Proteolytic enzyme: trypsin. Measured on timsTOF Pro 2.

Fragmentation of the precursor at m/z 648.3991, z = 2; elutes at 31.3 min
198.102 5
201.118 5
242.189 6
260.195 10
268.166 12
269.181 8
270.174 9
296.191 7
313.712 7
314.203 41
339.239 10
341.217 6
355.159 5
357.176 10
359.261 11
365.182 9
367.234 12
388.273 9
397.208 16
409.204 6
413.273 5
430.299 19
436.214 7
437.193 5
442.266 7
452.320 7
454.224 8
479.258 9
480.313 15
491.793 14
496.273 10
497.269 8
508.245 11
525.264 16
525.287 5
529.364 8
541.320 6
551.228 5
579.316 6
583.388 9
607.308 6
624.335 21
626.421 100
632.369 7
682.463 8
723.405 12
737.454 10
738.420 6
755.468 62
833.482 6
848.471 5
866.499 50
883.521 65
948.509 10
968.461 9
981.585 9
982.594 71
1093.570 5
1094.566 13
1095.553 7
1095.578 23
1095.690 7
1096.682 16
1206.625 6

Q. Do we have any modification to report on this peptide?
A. No, there is none to report.

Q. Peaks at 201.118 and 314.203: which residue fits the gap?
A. Delta = 113.085; match: leucine or isoleucine (L/I) (residue mass 113.084).

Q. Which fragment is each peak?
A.
ion	m/z
y2+ +LK	260.195
y3+ +V	359.261
y4+ +A	430.299
y5+ +V	529.364
y6+ +P	626.421
y6++	313.712
y7+ +E	755.468
y8+ +Q	883.521
y8++	442.266
y9+ +V	982.594
y9++	491.793
y10+ +L	1095.690
b2+ +SL	201.118
b3+ +L	314.203
b4+ +V	413.273
b5+ +Q	541.320
b8+ +EPV	866.499
y7-H2O+	737.454
b3-H2O+	296.191
b8-H2O+	848.471
internal-PVA	268.166
internal-LVQ	341.217
internal-QEP	355.159
internal-VQE	357.176
internal-PVAV	367.234
internal-EPVA	397.208
internal-VQEP	454.224
internal-PVAVL	480.313

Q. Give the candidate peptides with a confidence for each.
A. {"SLLVQEPVAVLK": 0.99}

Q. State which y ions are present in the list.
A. y2, y3, y4, y5, y6, y7, y8, y9 and y10.

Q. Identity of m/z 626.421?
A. The signal at m/z 626.421 corresponds to y6+, namely the last 6 residues (PVAVLK), charge 1+.

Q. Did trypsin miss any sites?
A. The peptide contains none.